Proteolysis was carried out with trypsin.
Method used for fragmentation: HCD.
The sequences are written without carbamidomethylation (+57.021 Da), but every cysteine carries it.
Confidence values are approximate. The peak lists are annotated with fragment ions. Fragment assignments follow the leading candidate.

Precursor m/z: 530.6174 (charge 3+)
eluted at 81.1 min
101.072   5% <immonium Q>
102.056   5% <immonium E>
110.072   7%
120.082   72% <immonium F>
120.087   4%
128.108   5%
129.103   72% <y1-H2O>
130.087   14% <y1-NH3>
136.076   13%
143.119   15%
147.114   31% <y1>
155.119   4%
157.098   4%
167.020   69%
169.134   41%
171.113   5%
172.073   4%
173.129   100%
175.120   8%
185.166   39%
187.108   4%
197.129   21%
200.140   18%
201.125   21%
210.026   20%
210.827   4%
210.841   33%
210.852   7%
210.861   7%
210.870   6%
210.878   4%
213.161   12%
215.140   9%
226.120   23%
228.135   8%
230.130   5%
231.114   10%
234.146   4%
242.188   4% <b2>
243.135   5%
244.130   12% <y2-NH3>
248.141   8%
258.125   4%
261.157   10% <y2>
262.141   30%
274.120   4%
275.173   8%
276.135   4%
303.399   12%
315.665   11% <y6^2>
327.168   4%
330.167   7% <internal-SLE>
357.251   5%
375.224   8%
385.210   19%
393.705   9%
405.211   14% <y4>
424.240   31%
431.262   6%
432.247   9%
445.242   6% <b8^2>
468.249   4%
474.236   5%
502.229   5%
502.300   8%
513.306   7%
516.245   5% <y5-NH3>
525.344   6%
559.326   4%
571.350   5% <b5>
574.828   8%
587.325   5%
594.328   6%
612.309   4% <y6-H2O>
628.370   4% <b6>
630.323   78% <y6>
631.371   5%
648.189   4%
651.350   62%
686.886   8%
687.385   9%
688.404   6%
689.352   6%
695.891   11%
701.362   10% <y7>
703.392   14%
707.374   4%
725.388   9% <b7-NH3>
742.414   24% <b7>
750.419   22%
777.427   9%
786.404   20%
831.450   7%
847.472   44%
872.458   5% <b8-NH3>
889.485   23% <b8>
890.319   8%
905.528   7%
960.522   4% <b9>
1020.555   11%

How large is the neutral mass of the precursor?
Mass (neutral) 1588.830 Da, computed as (m/z − 1.00728) × 3.

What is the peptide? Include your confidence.
1. KLSLEGNFAPQSGNK, probability 99%

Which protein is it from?
Voltage-dependent anion-selective channel (porin, Q94920), residues 95 to 109.

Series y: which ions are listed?
y1, y2, y4, y6 and y7.